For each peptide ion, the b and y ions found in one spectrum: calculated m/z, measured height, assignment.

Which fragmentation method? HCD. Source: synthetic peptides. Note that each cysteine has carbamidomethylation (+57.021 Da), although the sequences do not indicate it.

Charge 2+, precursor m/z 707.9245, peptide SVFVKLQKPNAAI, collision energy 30
132.102	4	y1
187.108	45	b2
334.176	100	b3
433.245	23	b4
485.272	39	y5
491.806	20	y9^2
541.340	13	y10^2
561.340	6	b5
613.367	28	y6
614.874	42	y11^2
642.377	11	b12^2
674.424	17	b6
741.425	24	y7
802.482	18	b7
854.509	40	y8
930.577	8	b8
982.604	54	y9
1081.673	14	y10
1228.741	10	y11

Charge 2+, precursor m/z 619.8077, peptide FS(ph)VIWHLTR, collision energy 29
175.119	8	y1
263.658	3	y4^2
276.167	13	y2
315.074	2	b2
356.698	18	y5^2
389.251	22	y3
413.240	12	y6^2
414.142	2	b3
462.774	5	y7^2
526.310	57	y4
527.227	2	b4
546.273	1	y8^2
712.389	100	y5
825.473	50	y6
924.541	5	y7

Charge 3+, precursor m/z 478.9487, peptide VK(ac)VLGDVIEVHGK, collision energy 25
147.113	1	y1
204.134	9	y2
270.181	54	b2
285.156	4	y5^2
327.695	2	b6^2
341.193	19	y3
341.698	38	y6^2
369.250	26	b3
377.229	3	b7^2
391.232	18	y7^2
433.771	5	b8^2
440.262	29	y4
448.745	4	y8^2
477.256	12	y9^2
482.334	11	b4
498.292	2	b9^2
533.798	25	y10^2
539.355	6	b5
569.304	100	y5
583.332	61	y11^2
616.356	2	b11^2
654.382	71	b6
668.385	24	y12^2
682.388	69	y6
753.451	49	b7
781.457	6	y7
866.535	3	b8
896.484	3	y8
953.505	22	y9
995.577	2	b9
1066.589	7	y10

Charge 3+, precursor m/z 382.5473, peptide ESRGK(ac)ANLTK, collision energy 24
147.113	50	y1
238.147	6	y4^2
248.160	83	y2
361.245	64	y3
465.280	24	y8^2
475.287	97	y4
508.796	62	y9^2
546.325	100	y5
600.310	6	b5
785.390	5	b7

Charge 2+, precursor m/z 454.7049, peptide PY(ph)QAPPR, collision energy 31
175.119	28	y1
272.172	17	y2
341.090	75	b2
369.224	100	y3
440.262	62	y4
469.148	57	b3
540.185	47	b4
568.320	88	y5
637.238	7	b5
811.350	90	y6

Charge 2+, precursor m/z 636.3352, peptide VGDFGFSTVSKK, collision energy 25
147.113	13	y1
157.097	13	b2
272.124	61	b3
275.208	6	y2
362.240	20	y3
398.732	1	y7^2
419.193	13	b4
427.243	4	y8^2
461.308	7	y4
476.214	11	b5
500.777	67	y9^2
558.290	58	y10^2
562.356	11	y5
586.801	100	y11^2
623.282	11	b6
649.388	50	y6
710.314	2	b7
796.456	30	y7
811.362	3	b8
853.478	97	y8
910.430	4	b9
997.463	2	b10
1000.546	32	y9
1115.573	17	y10
1125.557	6	b11
1172.595	23	y11

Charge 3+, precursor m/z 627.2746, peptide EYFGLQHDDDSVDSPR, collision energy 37
175.119	19	y1
272.172	19	y2
293.113	11	b2
359.204	100	y3
474.231	55	y4
571.739	35	y10^2
573.299	16	y5
635.768	2	y11^2
660.331	33	y6
692.310	2	y12^2
703.797	2	b12^2
720.821	12	y13^2
775.358	17	y7
794.355	7	y14^2
890.385	21	y8
1005.412	37	y9
1142.471	21	y10
1270.529	2	y11

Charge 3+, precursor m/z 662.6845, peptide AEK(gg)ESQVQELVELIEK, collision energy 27
147.113	9	y1
201.087	25	b2
276.155	16	y2
330.153	2	b5^2
365.721	4	y6^2
389.239	15	y3
394.183	16	b6^2
422.263	6	y7^2
443.225	20	b3
443.717	22	b7^2
486.784	2	y8^2
502.324	20	y4
507.746	19	b8^2
550.814	16	y9^2
572.267	56	b4
600.348	8	y10^2
628.810	11	b10^2
631.366	59	y5
659.299	7	b5
664.377	1	y11^2
678.344	4	b11^2
707.893	1	y12^2
730.435	100	y6
742.865	7	b12^2
787.358	73	b6
799.407	3	b13^2
843.519	71	y7
886.427	44	b7
893.483	31	y14^2
958.005	1	y15^2
972.561	96	y8
1014.485	9	b8
1100.620	49	y9
1143.528	16	b9
1199.688	8	y10
1256.612	4	b10
1414.779	2	y12

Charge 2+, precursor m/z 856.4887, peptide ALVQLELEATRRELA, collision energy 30
185.128	26	b2
284.197	18	b3
408.738	11	y7^2
412.255	17	b4
488.283	6	y4
525.340	12	b5
529.801	38	y9^2
654.382	11	b6
690.902	20	b12^2
714.894	13	y12^2
755.423	55	b13^2
764.428	24	y13^2
811.965	17	b14^2
816.469	13	y7
820.970	100	y14^2

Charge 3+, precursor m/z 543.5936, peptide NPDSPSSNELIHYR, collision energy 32
175.119	13	y1
212.103	15	b2
238.124	17	y3^2
294.666	9	y4^2
327.130	5	b3
338.182	26	y2
351.208	8	y5^2
414.162	7	b4
415.730	3	y6^2
472.751	10	y7^2
475.241	84	y3
516.267	15	y8^2
559.783	37	y9^2
588.325	77	y4
598.247	1	b6
608.309	100	y10^2
651.826	34	y11^2
685.279	3	b7
701.409	34	y5
709.339	12	y12^2
757.865	3	y13^2
799.322	3	b8
830.452	15	y6
928.364	5	b9
944.495	11	y7
1031.527	15	y8
1118.559	15	y9
1215.612	3	y10